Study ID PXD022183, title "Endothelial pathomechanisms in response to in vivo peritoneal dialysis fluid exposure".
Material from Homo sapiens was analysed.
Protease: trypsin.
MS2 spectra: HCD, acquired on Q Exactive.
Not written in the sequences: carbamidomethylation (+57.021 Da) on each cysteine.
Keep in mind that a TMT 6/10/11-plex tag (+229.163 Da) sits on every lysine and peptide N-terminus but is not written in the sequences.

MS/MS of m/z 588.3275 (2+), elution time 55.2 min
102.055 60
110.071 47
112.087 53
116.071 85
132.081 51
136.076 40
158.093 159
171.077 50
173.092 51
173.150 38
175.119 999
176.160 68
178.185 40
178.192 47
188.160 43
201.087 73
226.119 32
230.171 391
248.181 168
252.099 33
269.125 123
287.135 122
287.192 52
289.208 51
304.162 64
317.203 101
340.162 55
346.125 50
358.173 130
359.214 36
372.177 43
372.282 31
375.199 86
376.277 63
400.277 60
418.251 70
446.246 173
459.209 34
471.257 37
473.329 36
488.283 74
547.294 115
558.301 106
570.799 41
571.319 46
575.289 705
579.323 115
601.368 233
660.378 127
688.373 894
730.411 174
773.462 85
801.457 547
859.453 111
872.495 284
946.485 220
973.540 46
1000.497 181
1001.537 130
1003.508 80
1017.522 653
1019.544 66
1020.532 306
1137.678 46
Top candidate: SEELLAER (50%); alternatively SEELIAER (50%)
These differ only by I and L, which have the same mass.
Neutral mass: 1174.640 Da
Peak annotations under the best match:
102.055 → Imm-E
112.087 → Imm-R-NH3
158.093 → y1-NH3
173.092 → internal AE-CO
175.119 → y1
201.087 → internal AE
230.171 → intact tag
287.135 → y2-NH3
289.208 → a1
304.162 → y2
317.203 → b1
358.173 → y3-NH3
372.177 → internal EEL
375.199 → y3
418.251 → a2
446.246 → b2
471.257 → y4-NH3
488.283 → y4
547.294 → a3
575.289 → b3
579.323 → parent-H2O²⁺
601.368 → y5
660.378 → a4
688.373 → b4
730.411 → y6
773.462 → a5
801.457 → b5
859.453 → y7
872.495 → b6
973.540 → a7
1001.537 → b7